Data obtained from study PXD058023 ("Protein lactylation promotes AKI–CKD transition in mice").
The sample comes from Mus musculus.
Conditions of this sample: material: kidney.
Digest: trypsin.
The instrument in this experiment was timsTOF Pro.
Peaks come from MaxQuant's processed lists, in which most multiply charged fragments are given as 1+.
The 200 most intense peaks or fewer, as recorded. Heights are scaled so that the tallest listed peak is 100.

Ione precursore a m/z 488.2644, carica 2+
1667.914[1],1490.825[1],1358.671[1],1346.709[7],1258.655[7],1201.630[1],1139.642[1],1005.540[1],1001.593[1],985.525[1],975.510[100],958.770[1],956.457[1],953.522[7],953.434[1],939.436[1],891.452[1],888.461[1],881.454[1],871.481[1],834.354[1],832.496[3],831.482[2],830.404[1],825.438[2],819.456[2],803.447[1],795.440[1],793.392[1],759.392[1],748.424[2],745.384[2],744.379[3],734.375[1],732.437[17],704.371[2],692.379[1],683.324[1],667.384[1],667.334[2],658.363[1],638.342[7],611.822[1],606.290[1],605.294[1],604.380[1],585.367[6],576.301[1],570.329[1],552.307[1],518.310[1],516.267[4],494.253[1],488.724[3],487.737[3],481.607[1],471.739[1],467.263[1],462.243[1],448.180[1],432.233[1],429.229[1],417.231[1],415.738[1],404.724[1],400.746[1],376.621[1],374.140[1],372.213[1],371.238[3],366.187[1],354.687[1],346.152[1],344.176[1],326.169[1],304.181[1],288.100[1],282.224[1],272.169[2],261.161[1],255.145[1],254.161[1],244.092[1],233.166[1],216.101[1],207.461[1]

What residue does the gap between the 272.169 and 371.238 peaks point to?
The spacing of 99.069 matches valine (V), whose residue mass is 99.068.

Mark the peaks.
272.169 -> y2 +PR; 371.238 -> y3 +V; 585.367 -> y4 +K[+86.0368]; 732.437 -> y5 +F; 244.092 -> b2 +DQ; 605.294 -> b4 +FK[+86.0368]; 704.371 -> b5 +V; 254.161 -> y2-18; 255.145 -> y2-17; 374.140 -> b3-17; 344.176 -> b5-17^2; 216.101 -> a2

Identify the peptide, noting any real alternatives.
DQFK[+86.0368]VPR, fairly high; else EFNLTVPR, very low
The fragments do not clearly separate these candidates.

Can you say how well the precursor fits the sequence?
Compared with the calculated m/z (488.2665), the error amounts to -4.4 ppm.

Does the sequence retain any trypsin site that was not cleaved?
No.

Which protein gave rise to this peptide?
Hydroxyacylglutathione hydrolase, mitochondrial (Hagh, Q99KB8), residues 302 to 308; it is shared, with other genes numbering 1.

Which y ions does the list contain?
y2, y3, y4 and y5.